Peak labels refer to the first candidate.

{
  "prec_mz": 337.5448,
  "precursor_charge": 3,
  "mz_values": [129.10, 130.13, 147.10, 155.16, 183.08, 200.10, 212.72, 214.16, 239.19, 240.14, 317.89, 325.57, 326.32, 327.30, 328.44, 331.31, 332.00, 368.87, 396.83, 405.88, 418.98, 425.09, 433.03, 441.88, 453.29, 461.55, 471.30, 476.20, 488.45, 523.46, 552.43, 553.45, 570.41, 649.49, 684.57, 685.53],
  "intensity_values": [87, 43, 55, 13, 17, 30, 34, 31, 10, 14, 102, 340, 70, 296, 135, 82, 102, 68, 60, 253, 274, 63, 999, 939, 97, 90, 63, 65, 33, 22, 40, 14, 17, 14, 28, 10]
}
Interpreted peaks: y1 (147.10); y4 (488.45); y6 (684.57); b2 (214.16); b3 (327.30); b4^2 (212.72); b5 (523.46); b7^2 (368.87); b8^2 (433.03); y4-17 (471.30); b6-18^2 (331.31); a1 or y1-18 (129.10); y6+i (685.53)
Best candidate: RGLPVRGQK
Match probability: 99%
Mods: none; Molecular formula: C43H79N17O11; Mass error: -1.9 ppm; Intensity explained: 39%; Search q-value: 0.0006; From protein: Small ribosomal subunit protein uS13 (rpsM, A6QJ68); Position in protein: 93-101; Organism: Staphylococcus aureus; Observed mass: 1009.613 Da; Order not fixed by the main ion series: R1-G2, R6-G7

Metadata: organism=Staphylococcus aureus subsp. aureus str. Newman. Sample conditions: strain: Newman; material: cells; medium: chemically defined medium without methionine; treatment: methionine addition after methionine deprivation; dose: 10 mM methionine. The peptides come from proteins digested with trypsin. Fragment masses are of low resolution, good to about 0.5 m/z.